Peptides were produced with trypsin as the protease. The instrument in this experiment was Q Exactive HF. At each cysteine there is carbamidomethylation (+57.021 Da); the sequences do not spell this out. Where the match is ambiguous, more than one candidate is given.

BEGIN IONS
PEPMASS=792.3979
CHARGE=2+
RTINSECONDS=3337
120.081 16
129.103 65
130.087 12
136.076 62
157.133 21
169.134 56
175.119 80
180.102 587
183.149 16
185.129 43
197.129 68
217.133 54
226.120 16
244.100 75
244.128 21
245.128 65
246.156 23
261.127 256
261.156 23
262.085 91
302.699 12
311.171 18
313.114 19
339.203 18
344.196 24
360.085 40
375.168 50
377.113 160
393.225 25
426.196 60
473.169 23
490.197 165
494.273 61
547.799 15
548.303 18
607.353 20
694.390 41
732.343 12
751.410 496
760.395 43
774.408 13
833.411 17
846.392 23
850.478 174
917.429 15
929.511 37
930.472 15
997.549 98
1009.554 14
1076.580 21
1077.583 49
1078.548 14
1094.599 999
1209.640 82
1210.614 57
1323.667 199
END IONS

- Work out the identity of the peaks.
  {"175.12": "y1", "246.16": "y2", "393.23": "y3", "494.27": "y4", "607.35": "y5", "694.39": "y6", "751.41": "y7", "850.48": "y8", "997.55": "y9", "1094.60": "y10", "547.80": "y10^2+", "1323.67": "y12", "261.13": "b2", "375.17": "b3", "490.20": "b4", "1076.58": "y10-H2O", "1077.58": "y10-NH3", "197.13": "b2-CH4SO", "311.17": "b3-CH4SO", "426.20": "b4-CH4SO", "473.17": "b4-NH3", "760.40": "parent-CH4SO^2+", "217.13": "int. PF-CO", "226.12": "int. VGS-H2O", "244.13": "int. VGS", "245.13": "int. PF", "262.09": "int. M[Oxidation]N", "344.20": "int. PFV", "377.11": "int. M[Oxidation]ND", "120.08": "imm(F)", "548.30": "y10^2+ isotope"}

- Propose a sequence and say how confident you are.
  * IM[Oxidation]NDPFVGSLTFAR	confident, 99%

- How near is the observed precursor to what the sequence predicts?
  With a calculated m/z of 792.3980, the error comes to -0.1 ppm.

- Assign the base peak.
  The peak at m/z 1094.599 is the ion y10, which here means the last 10 residues (PFVGSLTFAR), charge 1+.

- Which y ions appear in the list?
  y1, y2, y3, y4, y5, y6, y7, y8, y9, y10 and y12.